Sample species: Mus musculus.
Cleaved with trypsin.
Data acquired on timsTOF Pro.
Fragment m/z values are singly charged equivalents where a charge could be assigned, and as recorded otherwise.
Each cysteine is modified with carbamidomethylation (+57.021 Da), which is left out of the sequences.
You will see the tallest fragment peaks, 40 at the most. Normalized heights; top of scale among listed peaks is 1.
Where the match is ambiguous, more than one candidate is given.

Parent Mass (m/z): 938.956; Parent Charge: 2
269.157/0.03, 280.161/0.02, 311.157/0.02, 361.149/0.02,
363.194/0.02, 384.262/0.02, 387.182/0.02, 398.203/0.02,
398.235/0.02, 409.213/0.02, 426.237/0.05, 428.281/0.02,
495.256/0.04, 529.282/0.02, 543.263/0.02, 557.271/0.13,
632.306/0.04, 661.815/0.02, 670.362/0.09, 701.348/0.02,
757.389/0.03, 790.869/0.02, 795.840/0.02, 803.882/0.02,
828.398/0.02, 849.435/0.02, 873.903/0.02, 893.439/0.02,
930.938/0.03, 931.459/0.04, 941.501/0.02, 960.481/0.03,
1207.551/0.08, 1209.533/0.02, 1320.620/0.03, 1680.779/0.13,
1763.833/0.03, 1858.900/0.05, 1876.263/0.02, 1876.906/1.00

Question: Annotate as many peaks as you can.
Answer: 269.157 y2+ | 398.203 y3+ | 495.256 y4+ | 632.306 y5+ | 960.481 y8+ | 1207.551 y10+ | 1320.620 y11+ | 1680.779 y14+ | 426.237 b4+ | 557.271 b5+ | 670.362 b6+ | 757.389 b7+ | 701.348 y6-H2O+ | 280.161 b3-H2O+ | 409.213 b4-NH3+ | 529.282 a5+ | 1876.906 precursor+

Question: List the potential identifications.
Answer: PVTQMLSCLQSHPEHI (high)

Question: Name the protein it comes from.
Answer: Glycerol-3-phosphate dehydrogenase 1-like protein (Gpd1l, Q3ULJ0), residues 336 to 351.

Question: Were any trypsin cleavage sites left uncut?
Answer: Count: 0.

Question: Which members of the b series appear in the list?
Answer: b4, b5, b6 and b7.

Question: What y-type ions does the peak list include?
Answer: y2, y3, y4, y5, y8, y10, y11 and y14.